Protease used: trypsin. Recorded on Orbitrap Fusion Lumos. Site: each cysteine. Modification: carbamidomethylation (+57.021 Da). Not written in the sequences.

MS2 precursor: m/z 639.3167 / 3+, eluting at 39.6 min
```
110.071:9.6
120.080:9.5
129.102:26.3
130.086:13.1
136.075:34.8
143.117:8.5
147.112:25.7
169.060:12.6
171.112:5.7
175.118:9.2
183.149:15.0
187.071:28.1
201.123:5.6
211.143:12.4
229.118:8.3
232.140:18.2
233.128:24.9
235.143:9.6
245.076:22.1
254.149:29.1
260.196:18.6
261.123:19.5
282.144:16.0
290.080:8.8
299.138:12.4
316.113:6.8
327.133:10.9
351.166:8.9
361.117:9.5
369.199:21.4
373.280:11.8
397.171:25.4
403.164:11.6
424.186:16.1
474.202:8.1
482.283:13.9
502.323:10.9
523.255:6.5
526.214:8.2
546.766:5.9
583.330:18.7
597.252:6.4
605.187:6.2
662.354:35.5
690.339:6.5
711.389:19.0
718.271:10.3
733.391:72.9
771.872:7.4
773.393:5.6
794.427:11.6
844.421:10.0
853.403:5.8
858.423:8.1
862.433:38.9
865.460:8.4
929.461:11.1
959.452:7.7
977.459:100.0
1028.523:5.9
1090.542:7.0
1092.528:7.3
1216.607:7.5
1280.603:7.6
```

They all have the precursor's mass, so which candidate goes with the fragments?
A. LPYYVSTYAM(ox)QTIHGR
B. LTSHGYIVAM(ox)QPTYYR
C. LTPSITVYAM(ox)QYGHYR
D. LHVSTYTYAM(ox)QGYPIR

Answer: A
Matched b and y fragment ions: 15 for A, 1 for B, 1 for C and 2 for D.

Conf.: almost certain
Interpreted peaks:
136.075: immonium Y
369.199: y3
711.389: y6
583.330: y5
232.140: y2
424.186: int(PYY)
183.149: a2
482.283: y4
211.143: b2
794.427: y7-CH4SO
929.461: y8
110.071: immonium H
175.118: y1
865.460: y8-CH4SO
858.423: y7
1280.603: y11
1216.607: y11-CH4SO
771.872: y13^2
1092.528: y9
690.339: y12^2
523.255: int(PYYV)
1028.523: y9-CH4SO
546.766: y9^2
853.403: y14^2